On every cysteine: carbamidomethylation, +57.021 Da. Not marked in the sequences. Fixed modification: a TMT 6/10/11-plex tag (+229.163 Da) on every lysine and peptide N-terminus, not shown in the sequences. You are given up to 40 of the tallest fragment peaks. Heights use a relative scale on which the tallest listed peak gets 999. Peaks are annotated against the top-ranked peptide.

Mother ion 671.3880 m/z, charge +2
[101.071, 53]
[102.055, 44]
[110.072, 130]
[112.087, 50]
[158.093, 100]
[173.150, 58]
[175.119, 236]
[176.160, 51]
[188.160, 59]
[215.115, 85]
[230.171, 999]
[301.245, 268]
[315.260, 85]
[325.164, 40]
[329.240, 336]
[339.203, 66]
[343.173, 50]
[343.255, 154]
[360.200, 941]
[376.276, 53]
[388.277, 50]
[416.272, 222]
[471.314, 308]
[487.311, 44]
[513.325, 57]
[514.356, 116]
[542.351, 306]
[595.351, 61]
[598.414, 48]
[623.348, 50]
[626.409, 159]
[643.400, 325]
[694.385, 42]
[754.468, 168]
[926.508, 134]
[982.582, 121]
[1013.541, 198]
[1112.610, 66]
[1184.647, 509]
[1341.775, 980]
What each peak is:
- 175.119: y(1)
- 360.200: y(4)
- 926.508: y(9)
- 1013.541: y(10)
- 329.240: b(1)
- 416.272: b(2)
- 513.325: b(3)
- 626.409: b(4)
- 754.468: b(5)
- 982.582: b(7)
- 158.093: y(1)-NH3
- 215.115: y(2)-NH3
- 343.173: y(4)-NH3
- 301.245: a(1)
- 388.277: a(2)
- 598.414: a(4)
- 1341.775: precursor
- 339.203: int PIQ
- 101.071: imm Q
- 112.087: imm R-NH3
- 230.171: tag ion
Proposed peptide: VSPIQIDGAGR [high, 99%]
Molecular formula: C55[13C]4H101N16[15N]O18 | Mass error: -0.0 ppm | Explained intensity: 68% | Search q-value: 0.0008 | Protein's organism: Homo sapiens | Residues the ladder does not order: I6-D7, G8-G10

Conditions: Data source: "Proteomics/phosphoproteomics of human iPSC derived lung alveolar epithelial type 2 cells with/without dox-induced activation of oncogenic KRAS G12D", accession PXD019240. Taxonomy: Homo sapiens. Recorded for this sample: strain: iPSC line with NKX2-1 GFP and SFTPC tdTomato reporters; material: iPSC-derived alveolar epithelial type 2 cells; genotype: doxycycline-inducible KRAS G12D in AAVS1; extract: whole proteome; tmt mix: doxycycline vs vehicle. The protease here was trypsin. Which instrument? Q Exactive HF-X. Fragments with a clear isotope pattern were recalculated as singly charged ions.